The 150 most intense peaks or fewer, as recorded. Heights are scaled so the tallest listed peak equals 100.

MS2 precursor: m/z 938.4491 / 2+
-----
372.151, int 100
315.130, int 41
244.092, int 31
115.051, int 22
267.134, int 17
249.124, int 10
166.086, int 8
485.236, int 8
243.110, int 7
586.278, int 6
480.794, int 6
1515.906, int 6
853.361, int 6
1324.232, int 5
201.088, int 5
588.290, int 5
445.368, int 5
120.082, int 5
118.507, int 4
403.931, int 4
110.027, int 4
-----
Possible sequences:
#1 NEQTLRADPM(ox)FPPESK | low, 60%
Identified fragments:
- 120.082: imm F
- 244.092: b2
- 372.151: b3
- 586.278: b5

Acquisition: The sample material stems from Homo sapiens. Affinity-based chemoproteomics was used to find protein targets of the G9a/GLP inhibitor UNC0638 and its inactive control UNC0737. A biotinylated UNC0638 analogue on streptavidin beads enriched binders from MCF7 or PBMC lysates pre-incubated with DMSO, UNC0638 or UNC0737 as competitors. Sample details: strain: MCF7; material: whole cell lysate; extract: affinity pull-down on immobilised UNC0965 (biotinylated UNC0638). Protease for the digest: trypsin. The instrument was Q Exactive. The peak lists were processed by MaxQuant, which moves fragments of known charge to their 1+ m/z.